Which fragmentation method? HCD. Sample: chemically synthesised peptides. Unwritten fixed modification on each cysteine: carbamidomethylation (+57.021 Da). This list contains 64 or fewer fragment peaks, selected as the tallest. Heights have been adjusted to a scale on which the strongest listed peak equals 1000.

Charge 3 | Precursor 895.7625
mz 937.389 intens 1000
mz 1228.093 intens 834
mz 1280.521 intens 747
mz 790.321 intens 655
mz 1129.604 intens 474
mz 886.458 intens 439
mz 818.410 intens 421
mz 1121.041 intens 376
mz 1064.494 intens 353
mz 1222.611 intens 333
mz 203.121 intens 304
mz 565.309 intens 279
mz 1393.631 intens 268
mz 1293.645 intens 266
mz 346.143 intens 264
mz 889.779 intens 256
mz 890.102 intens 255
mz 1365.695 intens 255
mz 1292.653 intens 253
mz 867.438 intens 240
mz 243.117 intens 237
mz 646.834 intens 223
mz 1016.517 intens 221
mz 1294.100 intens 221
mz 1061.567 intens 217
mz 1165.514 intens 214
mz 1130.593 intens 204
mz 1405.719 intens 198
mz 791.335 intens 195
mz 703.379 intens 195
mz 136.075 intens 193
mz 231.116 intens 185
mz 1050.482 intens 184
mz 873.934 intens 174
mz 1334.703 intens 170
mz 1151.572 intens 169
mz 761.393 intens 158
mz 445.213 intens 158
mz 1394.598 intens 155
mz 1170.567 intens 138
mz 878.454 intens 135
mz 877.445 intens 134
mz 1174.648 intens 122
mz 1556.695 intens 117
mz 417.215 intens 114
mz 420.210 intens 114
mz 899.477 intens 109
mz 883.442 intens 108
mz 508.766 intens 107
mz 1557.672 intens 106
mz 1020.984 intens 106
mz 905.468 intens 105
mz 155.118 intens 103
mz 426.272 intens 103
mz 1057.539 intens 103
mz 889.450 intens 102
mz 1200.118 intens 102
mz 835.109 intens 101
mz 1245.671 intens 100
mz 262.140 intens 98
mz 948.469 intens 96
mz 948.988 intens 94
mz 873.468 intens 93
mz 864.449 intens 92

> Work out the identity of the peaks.
Y immonium at 136.08, a2 at 203.12, b2 at 231.12, y2 at 262.14, b3 at 346.14, a4 at 417.22, b4 at 445.21, b9^2 at 508.77, b10^2 at 565.31, b11^2 at 646.83, b12^2 at 703.38, y6 at 790.32, b14^2 at 818.41, precursor-17^3 at 890.10, y7 at 937.39, b16^2 at 948.47, b9 at 1016.52, y16^2 at 1020.98, y8 at 1050.48, y17^2 at 1064.49, y18^2 at 1121.04, b10 at 1129.60, y9 at 1165.51, y19^2 at 1170.57, y20^2 at 1228.09, y10 at 1280.52, b11 at 1292.65, b11 M+1 at 1293.65, y11 at 1393.63, y12 at 1556.70

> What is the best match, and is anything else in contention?
VMDVISRSQLYLDDLFSDYYDK
Assignment confidence: high, 99%

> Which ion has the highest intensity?
That's y7 at m/z 937.389, in other words the last 7 residues (FSDYYDK), charge 1+.

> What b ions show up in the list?
b2, b3, b4, b9, b10, b11, b12, b14 and b16.

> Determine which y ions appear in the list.
y2, y6, y7, y8, y9, y10, y11, y12, y16, y17, y18, y19 and y20.

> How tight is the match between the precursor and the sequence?
The theoretical m/z is 895.7633, which gives an error of -0.9 ppm.